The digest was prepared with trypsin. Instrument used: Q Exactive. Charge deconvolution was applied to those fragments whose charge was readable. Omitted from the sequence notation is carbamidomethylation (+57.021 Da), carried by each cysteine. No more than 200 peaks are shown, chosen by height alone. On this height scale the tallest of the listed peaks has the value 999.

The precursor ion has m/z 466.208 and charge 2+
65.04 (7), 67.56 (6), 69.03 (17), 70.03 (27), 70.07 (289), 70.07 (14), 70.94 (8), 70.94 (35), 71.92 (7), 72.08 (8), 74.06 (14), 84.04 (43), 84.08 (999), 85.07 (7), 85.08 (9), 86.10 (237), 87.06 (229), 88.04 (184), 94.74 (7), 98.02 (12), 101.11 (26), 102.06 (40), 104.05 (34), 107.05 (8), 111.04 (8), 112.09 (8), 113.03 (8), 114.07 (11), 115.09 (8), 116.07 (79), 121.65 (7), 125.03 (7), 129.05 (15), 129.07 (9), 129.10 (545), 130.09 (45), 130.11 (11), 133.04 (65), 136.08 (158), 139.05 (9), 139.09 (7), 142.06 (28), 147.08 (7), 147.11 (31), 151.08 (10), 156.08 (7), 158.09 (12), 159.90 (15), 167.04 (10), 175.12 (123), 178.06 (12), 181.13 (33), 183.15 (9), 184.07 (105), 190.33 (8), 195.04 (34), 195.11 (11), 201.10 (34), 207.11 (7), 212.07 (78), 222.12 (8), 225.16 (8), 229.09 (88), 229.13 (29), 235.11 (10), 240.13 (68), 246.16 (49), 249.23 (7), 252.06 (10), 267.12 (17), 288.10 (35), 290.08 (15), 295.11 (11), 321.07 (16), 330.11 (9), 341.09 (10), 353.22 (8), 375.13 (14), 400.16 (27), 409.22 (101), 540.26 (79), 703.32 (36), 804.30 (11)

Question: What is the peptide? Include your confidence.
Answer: NNYMYAR (very strong)

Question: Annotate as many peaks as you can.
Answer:
175.12  y1
246.16  y2
409.22  y3
540.26  y4
703.32  y5
229.09  b2
158.09  y1-17
229.13  y2-17
212.07  b2-17
375.13  b3-17
87.06  a1
201.10  a2
104.05  immonium M
112.09  immonium R-17
136.08  immonium Y

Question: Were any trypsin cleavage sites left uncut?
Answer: No, none.

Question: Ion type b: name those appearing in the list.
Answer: b2.